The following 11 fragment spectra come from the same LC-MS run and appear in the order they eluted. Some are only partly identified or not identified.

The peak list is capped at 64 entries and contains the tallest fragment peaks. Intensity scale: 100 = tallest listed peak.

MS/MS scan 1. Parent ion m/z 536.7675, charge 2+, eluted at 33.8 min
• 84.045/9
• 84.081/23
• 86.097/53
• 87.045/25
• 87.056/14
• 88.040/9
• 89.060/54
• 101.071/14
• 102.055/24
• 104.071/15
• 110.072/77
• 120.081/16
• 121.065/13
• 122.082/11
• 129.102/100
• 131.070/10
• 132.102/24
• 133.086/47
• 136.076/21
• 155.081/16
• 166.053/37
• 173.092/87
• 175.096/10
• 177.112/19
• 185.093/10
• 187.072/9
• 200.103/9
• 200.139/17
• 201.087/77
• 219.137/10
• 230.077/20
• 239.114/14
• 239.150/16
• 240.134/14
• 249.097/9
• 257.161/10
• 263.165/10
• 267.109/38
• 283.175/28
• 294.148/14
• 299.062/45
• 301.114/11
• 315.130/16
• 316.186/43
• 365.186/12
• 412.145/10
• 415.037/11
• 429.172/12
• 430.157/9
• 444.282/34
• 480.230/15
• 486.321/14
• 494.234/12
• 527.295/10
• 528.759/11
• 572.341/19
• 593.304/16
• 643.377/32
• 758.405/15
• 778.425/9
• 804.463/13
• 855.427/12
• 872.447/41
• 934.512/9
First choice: AENDAQKPSL
ID confidence: 0.99
Also possible: none in contention
Ions assigned:
173.092 a2
201.087 b2
86.097 Imm-L/I
316.186 y3
872.447 y8
444.282 y4
643.377 y6
132.102 y1
102.055 Imm-E
84.081 Imm-K-NH3
572.341 y5
315.130 b3
758.405 y7
101.071 Imm-Q
87.056 Imm-N
855.427 y8-NH3
429.172 NDAQ internal
301.114 NDA internal
219.137 y2
412.145 b4-H2O
430.157 b4
84.045 Imm-E-H2O
88.040 Imm-D

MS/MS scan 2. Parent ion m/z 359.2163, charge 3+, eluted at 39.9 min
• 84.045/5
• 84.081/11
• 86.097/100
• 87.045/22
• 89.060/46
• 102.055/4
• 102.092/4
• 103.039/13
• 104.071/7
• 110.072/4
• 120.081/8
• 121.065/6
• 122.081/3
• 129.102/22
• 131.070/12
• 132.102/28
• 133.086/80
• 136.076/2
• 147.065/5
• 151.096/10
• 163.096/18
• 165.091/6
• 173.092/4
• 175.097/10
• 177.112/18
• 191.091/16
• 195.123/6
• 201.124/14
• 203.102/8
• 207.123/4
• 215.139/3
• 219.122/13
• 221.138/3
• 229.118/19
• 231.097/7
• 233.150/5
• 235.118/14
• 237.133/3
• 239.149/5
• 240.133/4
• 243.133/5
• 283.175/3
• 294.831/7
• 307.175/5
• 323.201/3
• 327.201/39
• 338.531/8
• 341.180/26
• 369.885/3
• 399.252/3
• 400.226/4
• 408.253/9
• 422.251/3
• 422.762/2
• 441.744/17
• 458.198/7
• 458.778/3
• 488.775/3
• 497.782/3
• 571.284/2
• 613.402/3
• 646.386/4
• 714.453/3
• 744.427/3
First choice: TEKKASVVTL
ID confidence: 0.90
Also possible: none in contention
Ions assigned:
86.097 Imm-L/I
132.102 y1
341.180 b3-H2O
84.081 Imm-K-NH3
203.102 a2
231.097 b2
233.150 y2
84.045 Imm-E-H2O
102.055 Imm-E
215.139 y2-H2O
744.427 b7
422.251 b8++

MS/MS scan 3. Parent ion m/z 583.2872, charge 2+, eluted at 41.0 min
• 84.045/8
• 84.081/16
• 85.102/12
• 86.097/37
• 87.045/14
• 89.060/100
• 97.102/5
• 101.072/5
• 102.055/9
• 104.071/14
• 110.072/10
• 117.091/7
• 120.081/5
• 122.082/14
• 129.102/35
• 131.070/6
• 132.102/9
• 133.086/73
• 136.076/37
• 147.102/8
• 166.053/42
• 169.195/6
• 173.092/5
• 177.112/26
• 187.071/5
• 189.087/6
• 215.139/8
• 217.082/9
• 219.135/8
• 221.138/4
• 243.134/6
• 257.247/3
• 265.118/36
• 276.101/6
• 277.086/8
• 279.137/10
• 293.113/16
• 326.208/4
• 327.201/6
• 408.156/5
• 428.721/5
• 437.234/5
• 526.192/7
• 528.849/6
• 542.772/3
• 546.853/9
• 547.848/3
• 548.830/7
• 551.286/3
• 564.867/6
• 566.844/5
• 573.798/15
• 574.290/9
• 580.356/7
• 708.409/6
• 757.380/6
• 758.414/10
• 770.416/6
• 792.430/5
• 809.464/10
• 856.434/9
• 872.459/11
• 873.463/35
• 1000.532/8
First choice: YEPRVINQM(+15.99)
ID confidence: 0.98
Also possible: none in contention
Ions assigned:
166.053 y1
86.097 Imm-L/I
136.076 Imm-Y
265.118 a2
873.463 y7
293.113 b2
872.459 b7
758.414 b6
809.464 y7-CH4SO
574.290 precursor-H2O++
102.055 Imm-E
856.434 y7-NH3
84.045 Imm-E-H2O
1000.532 b8
277.086 y2-NH3
580.356 PRVIN internal
327.201 VIN internal
276.101 y2-H2O
101.072 Imm-Q
428.721 y7-NH3++
437.234 y7++
408.156 y3
551.286 precursor-CH4SO++

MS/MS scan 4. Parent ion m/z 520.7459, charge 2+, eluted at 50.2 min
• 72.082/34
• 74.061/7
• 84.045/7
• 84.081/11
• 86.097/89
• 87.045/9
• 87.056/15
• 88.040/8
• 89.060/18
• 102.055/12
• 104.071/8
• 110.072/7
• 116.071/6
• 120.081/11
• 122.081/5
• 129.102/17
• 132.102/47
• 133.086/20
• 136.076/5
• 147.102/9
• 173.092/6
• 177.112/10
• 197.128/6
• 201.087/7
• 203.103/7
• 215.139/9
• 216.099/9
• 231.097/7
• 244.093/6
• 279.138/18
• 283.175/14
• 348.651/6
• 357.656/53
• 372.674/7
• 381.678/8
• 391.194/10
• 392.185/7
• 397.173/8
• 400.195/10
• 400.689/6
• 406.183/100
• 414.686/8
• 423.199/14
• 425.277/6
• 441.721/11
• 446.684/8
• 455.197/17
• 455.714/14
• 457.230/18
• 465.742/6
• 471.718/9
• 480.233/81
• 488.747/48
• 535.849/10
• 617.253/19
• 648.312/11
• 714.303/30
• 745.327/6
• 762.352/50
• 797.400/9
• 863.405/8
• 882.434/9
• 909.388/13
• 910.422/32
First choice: NERFTNM(+15.99)L
ID confidence: 0.99
Also possible: none in contention
Ions assigned:
86.097 Imm-L/I
762.352 b6
488.747 precursor-CH4SO++
132.102 y1
279.138 y2
455.197 b7++
87.056 a1
909.388 b7
102.055 Imm-E
120.081 Imm-F
648.312 b5
400.195 b3
215.139 y2-CH4SO
797.400 y6
216.099 a2
381.678 b6++
446.684 b7-NH3++
372.674 b6-H2O++
74.061 Imm-T
84.045 Imm-E-H2O
745.327 b6-NH3
244.093 b2

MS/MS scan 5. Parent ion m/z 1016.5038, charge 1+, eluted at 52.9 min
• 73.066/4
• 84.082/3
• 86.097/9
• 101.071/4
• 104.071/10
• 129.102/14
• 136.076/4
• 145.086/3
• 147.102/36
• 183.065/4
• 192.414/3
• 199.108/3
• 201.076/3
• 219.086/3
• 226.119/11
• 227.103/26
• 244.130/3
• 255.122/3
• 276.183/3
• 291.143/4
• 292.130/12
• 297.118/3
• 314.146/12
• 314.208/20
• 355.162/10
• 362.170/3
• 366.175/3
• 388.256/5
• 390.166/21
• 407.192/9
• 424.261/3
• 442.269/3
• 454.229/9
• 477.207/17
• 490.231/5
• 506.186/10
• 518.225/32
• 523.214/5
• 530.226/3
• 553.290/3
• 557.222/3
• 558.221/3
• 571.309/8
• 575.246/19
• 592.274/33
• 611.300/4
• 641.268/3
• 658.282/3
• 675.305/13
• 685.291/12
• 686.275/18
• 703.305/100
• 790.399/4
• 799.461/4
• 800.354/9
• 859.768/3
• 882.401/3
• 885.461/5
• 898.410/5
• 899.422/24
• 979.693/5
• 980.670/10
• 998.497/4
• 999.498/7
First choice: PEYQGQPVV
ID confidence: 0.99
Also possible: none in contention
Ions assigned:
703.305 b6
518.225 b4
227.103 b2
899.422 b8
390.166 b3
314.208 y3
575.246 b5
686.275 b6-NH3
477.207 YQGQ internal
675.305 a6
685.291 b6-H2O
292.130 YQ internal
314.146 QGQ internal
226.119 QP internal
800.354 b7
490.231 a4
998.497 precursor-H2O
101.071 Imm-Q
136.076 Imm-Y
558.221 b5-NH3
199.108 a2
882.401 b8-NH3
362.170 a3
442.269 y4

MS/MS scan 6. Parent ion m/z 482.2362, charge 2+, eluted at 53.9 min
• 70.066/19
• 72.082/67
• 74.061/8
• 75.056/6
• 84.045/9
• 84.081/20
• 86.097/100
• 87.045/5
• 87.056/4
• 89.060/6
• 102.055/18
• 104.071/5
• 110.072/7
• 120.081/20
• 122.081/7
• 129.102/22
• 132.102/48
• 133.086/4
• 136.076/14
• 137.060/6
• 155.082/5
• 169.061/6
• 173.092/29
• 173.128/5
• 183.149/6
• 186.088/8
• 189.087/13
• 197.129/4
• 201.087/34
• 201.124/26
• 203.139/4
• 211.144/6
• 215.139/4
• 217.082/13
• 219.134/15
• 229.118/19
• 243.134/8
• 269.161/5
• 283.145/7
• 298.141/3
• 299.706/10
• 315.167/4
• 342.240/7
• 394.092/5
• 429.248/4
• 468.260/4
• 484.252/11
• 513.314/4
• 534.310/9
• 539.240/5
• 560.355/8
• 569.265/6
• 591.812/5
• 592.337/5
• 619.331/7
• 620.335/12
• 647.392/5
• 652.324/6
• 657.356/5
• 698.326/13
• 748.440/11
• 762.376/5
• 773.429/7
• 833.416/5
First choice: AELDTTNSL
ID confidence: 0.90
Also possible: none in contention
Ions assigned:
86.097 Imm-L/I
132.102 y1
201.087 b2
173.092 a2
201.124 y2-H2O
102.055 Imm-E
219.134 y2
84.045 Imm-E-H2O
74.061 Imm-T
315.167 y3-H2O
87.056 Imm-N

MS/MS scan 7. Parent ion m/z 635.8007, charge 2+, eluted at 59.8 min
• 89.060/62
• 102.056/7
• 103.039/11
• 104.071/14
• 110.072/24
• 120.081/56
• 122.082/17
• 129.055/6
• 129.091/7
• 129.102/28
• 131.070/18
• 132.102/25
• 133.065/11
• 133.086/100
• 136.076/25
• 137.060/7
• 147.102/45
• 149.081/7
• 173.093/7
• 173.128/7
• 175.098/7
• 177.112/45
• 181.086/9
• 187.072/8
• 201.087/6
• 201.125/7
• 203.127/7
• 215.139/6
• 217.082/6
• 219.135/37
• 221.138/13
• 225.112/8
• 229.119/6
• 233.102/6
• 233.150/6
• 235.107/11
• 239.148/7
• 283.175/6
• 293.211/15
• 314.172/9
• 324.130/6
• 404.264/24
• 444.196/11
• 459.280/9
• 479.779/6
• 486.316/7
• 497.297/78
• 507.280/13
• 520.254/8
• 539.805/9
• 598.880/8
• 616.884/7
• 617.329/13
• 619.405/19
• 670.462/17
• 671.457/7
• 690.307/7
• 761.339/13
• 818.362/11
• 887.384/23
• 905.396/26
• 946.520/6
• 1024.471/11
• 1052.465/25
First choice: RESESTAGSFSL
ID confidence: 0.99
Also possible: none in contention
Ions assigned:
120.081 Imm-F
219.135 y2
905.396 b9
1052.465 b10
132.102 y1
887.384 b9-H2O
761.339 b7
818.362 b8
444.196 b9-H2O++
1024.471 a10
201.125 y2-H2O
102.056 Imm-E
690.307 b6

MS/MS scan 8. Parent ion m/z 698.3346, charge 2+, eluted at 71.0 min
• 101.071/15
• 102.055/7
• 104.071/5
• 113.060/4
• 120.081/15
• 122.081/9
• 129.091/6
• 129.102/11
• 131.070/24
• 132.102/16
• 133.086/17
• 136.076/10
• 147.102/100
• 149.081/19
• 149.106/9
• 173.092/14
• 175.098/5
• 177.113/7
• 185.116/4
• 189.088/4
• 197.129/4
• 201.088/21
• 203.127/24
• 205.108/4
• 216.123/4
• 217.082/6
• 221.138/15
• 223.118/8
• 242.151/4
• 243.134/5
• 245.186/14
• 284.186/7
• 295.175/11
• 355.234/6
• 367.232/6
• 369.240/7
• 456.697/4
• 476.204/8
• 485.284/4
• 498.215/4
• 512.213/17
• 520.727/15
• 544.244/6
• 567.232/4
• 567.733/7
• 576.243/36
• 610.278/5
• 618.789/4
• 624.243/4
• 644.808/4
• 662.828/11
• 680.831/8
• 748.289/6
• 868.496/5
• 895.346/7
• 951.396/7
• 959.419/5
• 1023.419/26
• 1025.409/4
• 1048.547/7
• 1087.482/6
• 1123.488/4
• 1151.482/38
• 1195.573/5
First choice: AEM(+15.99)DERFQQIL
ID confidence: 0.99
Also possible: none in contention
Ions assigned:
1151.482 b9
576.243 b9++
1023.419 b8
201.088 b2
512.213 b8++
132.102 y1
101.071 Imm-Q
120.081 Imm-F
245.186 y2
173.092 a2
1048.547 y8
567.733 b9-NH3++
102.055 Imm-E
895.346 b7
1087.482 b9-CH4SO
355.234 y3-H2O
748.289 b6
1195.573 y9
959.419 b8-CH4SO
567.232 b9-H2O++
1123.488 a9

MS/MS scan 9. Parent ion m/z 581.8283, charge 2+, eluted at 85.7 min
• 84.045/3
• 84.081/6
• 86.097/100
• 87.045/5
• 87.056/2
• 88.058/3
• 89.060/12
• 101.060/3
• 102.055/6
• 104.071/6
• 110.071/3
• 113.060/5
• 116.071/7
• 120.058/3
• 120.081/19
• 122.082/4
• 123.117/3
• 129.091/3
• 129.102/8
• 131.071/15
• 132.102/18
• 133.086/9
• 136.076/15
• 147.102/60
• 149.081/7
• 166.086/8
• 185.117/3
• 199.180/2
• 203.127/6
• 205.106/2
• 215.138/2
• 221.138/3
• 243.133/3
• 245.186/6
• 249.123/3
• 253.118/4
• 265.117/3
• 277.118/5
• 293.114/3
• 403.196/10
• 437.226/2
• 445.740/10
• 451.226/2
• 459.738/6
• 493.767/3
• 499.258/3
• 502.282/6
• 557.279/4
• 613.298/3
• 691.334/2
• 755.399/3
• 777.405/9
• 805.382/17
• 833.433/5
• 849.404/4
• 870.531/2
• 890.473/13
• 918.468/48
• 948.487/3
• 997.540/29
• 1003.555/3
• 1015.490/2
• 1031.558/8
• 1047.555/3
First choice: YEERINLIL
ID confidence: 0.95
Also possible: none in contention
Ions assigned:
86.097 Imm-L/I
918.468 b7
132.102 y1
805.382 b6
136.076 Imm-Y
890.473 a7
403.196 b6++
1031.558 b8
245.186 y2
102.055 Imm-E
459.738 b7++
265.117 a2
1003.555 a8
84.045 Imm-E-H2O
293.114 b2
870.531 y7
691.334 b5
87.056 Imm-N
451.226 b7-NH3++

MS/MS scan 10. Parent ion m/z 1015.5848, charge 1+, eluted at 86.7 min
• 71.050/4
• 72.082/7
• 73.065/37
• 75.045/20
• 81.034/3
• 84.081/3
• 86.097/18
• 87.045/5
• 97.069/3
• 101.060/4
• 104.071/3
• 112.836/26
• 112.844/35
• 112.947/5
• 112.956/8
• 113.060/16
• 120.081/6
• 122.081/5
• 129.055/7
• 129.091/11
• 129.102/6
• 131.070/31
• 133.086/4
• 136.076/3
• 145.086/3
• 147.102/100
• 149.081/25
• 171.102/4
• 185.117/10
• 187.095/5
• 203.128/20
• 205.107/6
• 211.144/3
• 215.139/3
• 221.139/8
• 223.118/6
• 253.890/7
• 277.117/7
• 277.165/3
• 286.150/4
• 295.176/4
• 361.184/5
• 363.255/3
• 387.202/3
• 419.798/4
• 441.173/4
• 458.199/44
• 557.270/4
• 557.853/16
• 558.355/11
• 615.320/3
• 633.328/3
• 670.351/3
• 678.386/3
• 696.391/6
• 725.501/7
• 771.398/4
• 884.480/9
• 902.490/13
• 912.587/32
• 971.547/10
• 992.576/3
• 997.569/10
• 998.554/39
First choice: REGDVITII
ID confidence: 0.45
Also possible: REGDVLTLL (prob. 0.45)
Ions assigned for the first candidate:
458.199 b4
998.554 precursor-NH3
86.097 Imm-L/I
997.569 precursor-H2O
884.480 b8
72.082 Imm-V
441.173 b4-NH3
286.150 b2
771.398 b7
557.270 b5
670.351 b6

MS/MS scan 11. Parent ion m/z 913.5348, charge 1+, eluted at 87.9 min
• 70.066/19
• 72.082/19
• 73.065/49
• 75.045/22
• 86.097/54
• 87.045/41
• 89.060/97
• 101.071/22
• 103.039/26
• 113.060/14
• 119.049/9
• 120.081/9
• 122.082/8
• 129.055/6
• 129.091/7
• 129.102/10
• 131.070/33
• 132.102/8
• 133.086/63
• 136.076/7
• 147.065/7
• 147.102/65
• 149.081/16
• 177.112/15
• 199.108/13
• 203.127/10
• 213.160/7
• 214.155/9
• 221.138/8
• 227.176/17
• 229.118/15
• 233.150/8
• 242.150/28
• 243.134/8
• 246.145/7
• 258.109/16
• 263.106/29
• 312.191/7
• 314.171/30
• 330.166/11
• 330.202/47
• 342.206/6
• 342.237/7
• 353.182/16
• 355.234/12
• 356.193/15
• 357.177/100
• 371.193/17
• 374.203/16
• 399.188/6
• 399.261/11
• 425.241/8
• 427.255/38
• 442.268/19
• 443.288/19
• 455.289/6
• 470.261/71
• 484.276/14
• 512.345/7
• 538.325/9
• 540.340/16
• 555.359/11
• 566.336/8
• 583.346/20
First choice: LEALIQNL
ID confidence: 0.99
Also possible: none in contention
Ions assigned:
470.261 y4-NH3
86.097 Imm-L/I
427.255 b4
314.171 b3
101.071 Imm-Q
583.346 y5-NH3
374.203 y3
540.340 b5
356.193 y3-H2O
399.261 a4
243.134 b2
132.102 y1
246.145 y2
512.345 a5

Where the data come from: Sample organism: Homo sapiens. Conditions of this sample: strain: HMy2.C1R transfected with HLA-B*40:02; material: B lymphoblastoid cells; extract: HLA class I-bound peptides (W6/32 immunoaffinity, acid elution). Which protease was used? None; the peptides were measured undigested. Peptides were fragmented with HCD and the spectra were recorded on Q Exactive.